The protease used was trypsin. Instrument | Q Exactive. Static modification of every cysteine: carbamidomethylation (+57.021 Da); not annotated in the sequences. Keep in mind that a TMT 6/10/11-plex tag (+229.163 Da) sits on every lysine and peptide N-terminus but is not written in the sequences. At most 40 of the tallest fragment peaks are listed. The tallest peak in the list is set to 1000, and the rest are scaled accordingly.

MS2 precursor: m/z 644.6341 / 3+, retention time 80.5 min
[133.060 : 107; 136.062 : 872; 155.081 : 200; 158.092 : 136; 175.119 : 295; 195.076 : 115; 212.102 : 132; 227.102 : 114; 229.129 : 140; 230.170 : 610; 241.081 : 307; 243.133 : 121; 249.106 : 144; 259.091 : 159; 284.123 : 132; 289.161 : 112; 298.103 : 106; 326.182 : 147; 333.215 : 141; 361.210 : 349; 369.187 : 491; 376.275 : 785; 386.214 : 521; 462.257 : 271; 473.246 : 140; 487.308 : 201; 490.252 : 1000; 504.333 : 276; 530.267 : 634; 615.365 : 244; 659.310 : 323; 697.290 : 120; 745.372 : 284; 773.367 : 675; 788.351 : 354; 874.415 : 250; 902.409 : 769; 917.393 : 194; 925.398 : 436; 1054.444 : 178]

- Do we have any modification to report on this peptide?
  The answer is no.

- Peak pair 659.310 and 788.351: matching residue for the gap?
  The difference is 129.041, which corresponds to glutamate (E), residue mass 129.043.

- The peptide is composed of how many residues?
  Residues: 16.

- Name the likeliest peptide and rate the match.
  MEPGEELEEEGSPGGR (0.99)

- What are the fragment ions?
  155.081 [internal-PG], 158.092 [y1-NH3], 175.119 [y1], 212.102 [internal-PGG], 227.102 [internal-EP], 230.170 [whole tag], 241.081 [internal-EE-H2O], 243.133 [internal-EL], 259.091 [internal-EE], 284.123 [internal-EPG], 289.161 [y3], 333.215 [a1], 361.210 [b1], 369.187 [y4-NH3], 386.214 [y4], 462.257 [a2], 473.246 [y5], 490.252 [b2], 530.267 [y6], 659.310 [y7], 745.372 [a5], 773.367 [b5], 788.351 [y8], 874.415 [a6], 902.409 [b6], 917.393 [y9]

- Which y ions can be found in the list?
  y1, y3, y4, y5, y6, y7, y8 and y9.